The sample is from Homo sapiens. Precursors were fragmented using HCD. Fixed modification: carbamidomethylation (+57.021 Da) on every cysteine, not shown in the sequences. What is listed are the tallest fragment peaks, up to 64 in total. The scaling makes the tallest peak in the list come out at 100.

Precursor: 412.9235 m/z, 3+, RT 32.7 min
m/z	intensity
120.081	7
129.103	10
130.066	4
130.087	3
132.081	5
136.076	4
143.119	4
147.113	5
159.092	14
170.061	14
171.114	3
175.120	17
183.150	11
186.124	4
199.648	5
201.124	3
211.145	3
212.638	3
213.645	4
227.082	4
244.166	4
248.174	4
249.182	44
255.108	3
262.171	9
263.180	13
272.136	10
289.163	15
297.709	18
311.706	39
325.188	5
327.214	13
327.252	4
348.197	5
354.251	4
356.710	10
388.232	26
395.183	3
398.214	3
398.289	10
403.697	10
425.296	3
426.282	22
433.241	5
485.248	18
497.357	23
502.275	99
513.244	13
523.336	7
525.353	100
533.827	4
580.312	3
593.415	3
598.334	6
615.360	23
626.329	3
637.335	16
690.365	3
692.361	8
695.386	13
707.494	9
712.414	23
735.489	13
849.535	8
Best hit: [Acetyl]-KRVVPLNVNR, 0.99
Modified residues: acetylation on the N-terminus; Formula: C54H97N19O14; Matched intensity: 68%; Backbone bonds with an ion: 9 of 9; Protein match: Transmembrane protease serine 11A (TMPRSS11A, Q6ZMR5); Position in protein: 177-186
Labelled peaks: 175.120 [y1 +R], 289.163 [y2 +N], 388.232 [y3 +V], 502.275 [y4 +N], 615.360 [y5 +L], 712.414 [y6 +P], 356.710 [y6 2+], 533.827 [y9 2+ +RVV], 171.114 [b1 +[Acetyl]-K], 327.214 [b2 +R], 426.282 [b3 +V], 213.645 [b3 2+], 525.353 [b4 +V], 263.180 [b4 2+], 311.706 [b5 2+ +P], 735.489 [b6 +L], 849.535 [b7 +N], 272.136 [y2-NH3], 485.248 [y4-NH3], 598.334 [y5-NH3], 695.386 [y6-NH3], 348.197 [y6-NH3 2+], 143.119 [a1], 398.289 [a3], 497.357 [a4], 707.494 [a6], 183.150 [internal PL-CO], 211.145 [internal PL], 325.188 [internal PLN]